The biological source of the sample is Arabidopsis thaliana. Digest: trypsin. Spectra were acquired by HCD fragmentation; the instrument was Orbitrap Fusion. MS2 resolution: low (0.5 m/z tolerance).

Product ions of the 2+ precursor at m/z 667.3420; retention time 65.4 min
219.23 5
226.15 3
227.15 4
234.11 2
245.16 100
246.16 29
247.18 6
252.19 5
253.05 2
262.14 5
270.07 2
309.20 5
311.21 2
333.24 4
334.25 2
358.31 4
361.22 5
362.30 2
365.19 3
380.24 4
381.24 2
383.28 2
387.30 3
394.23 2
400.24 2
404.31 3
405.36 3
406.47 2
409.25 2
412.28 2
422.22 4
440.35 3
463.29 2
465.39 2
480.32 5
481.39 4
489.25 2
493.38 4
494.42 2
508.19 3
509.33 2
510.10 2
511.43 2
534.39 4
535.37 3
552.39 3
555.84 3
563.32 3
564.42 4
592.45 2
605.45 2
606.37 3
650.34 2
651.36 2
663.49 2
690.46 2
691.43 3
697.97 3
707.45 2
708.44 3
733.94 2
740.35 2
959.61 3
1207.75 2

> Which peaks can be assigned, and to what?
- 245.16: y2
- 219.23: a2
- 480.32: a4
- 361.22: b3
- 358.31: y3
- 227.15: y2-H2O
- 333.24: a3
- 959.61: b10-NH3
- 508.19: b4
- 650.34: b6
- 707.45: b7
- 690.46: b7-NH3

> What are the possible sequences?
VFNFAAGPATLPE 99%

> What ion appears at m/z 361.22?
The ion at m/z 361.22 is b3, corresponding to the first 3 residues (VFN), charge 1+.

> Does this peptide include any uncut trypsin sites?
Missed sites: 0.